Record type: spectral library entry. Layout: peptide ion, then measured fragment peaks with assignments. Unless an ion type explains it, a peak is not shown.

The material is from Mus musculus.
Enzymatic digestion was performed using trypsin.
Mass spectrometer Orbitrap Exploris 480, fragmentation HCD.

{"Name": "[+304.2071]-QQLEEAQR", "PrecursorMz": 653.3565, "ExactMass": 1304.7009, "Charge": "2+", "masses": [158.092,175.118,286.150,305.213,357.187,371.191,374.213,405.276,433.271,486.228,503.255,533.336,544.301,561.330,632.297,646.417,674.415,745.381,803.457,856.415,873.439,932.497,1003.537], "heights": [11,100,21,15,12,14,75,13,49,10,55,10,8,71,17,12,30,24,47,12,23,38,13], "annotation": ["y1-NH3","y1","y2-NH3","whole tag","y3-NH3","int. QLE","y3","a1","b1","y4-NH3","y4","a2","b2-NH3","b2","y5","a3","b3","y6","b4","y7-NH3","y7","b5","b6"]}
Est. probability: 0.99

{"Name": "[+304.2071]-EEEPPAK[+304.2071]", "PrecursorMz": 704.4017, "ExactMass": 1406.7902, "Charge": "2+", "masses": [259.091,266.149,305.211,406.260,434.255,451.319,522.357,535.305,563.298,619.408,664.346,692.340,695.397,698.453,716.461,789.392,827.493,845.504,929.490,956.535,957.482,974.546], "heights": [2,4,6,6,15,14,5,6,24,27,17,44,4,2,100,11,6,5,2,2,5,4], "annotation": ["int. EE","int. PPA","whole tag","a1","b1","y1","y2","a2","b2","y3","a3","b3","precursor-H2O++","y4-H2O","y4","b4","y5-H2O","y5","a6","y6-H2O","b6","y6"]}
Est. probability: 0.99

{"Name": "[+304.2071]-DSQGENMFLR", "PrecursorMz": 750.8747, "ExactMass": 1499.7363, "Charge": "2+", "masses": [120.080,158.092,175.118,288.202,305.213,420.240,507.272,635.328,680.351,821.394,866.417,935.438,1066.475,1081.505], "heights": [28,9,77,15,18,18,10,16,23,34,24,33,17,100], "annotation": ["imm F","y1-NH3","y1","y2","whole tag","b1","b2","b3","y5","b5","y7","b6","b7","y9"]}
Est. probability: 0.99